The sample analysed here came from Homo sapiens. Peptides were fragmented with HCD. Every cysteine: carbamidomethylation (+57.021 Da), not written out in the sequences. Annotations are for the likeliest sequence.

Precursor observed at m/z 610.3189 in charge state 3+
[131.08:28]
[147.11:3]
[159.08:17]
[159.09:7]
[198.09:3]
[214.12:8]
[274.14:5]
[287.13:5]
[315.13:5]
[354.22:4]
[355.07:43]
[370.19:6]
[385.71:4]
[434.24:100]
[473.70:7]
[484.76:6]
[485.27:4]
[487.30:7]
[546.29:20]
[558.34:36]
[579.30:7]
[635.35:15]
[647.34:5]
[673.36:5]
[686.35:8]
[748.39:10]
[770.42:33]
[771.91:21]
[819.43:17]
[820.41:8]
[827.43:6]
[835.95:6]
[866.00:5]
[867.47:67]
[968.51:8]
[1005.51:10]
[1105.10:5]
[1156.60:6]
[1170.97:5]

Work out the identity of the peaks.
131.08 (a2) | 147.11 (y1) | 159.08 (b2) | 274.14 (int. SSV) | 287.13 (b3) | 385.71 (y7++) | 434.24 (y8++) | 484.76 (y9++) | 487.30 (y4) | 558.34 (y5) | 635.35 (y12++) | 673.36 (b7) | 770.42 (y7) | 771.91 (y15++) | 827.43 (y16-NH3++) | 835.95 (y16++) | 867.47 (y8) | 968.51 (y9) | 1156.60 (b12)

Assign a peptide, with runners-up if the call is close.
SAQSSVLSTTPPDAPSRK, 0.99

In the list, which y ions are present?
y1, y4, y5, y7, y8, y9, y12, y15 and y16.

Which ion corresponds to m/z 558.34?
The ion observed at m/z 558.34 is y5. It represents the last 5 residues (APSRK), charge 1+.

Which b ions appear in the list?
b2, b3, b7 and b12.